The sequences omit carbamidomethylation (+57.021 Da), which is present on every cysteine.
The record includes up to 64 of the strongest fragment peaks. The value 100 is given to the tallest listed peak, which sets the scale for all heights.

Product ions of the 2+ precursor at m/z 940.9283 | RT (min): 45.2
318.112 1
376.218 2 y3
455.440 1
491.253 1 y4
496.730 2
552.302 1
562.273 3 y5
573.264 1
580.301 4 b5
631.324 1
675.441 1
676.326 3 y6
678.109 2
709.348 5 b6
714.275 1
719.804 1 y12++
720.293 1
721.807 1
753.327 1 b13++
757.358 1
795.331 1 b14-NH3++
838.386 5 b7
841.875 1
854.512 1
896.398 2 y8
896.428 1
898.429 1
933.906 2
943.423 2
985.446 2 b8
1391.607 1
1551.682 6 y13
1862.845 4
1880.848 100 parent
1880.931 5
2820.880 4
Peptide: SLELHEEFGYNADTQK
Estimated confidence: 0.99
PTMs: none
Chemical formula: C82H121N21O30
Precursor error: -8.9 ppm
Explained intensity: 78%
Protein: ADP ribosylation factor interacting protein 1 (ARFIP1, F1MAV2)
Location: 238-253
Precursor neutral mass: 1879.842 Da
Order not shown by the fragments: S1-E3, G9-Y10, T14-K16

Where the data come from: Species sampled: Bos taurus. The sample: material: pool of 4 embryos; time: 4-6 cell stage. Protease: trypsin. Acquired on timsTOF.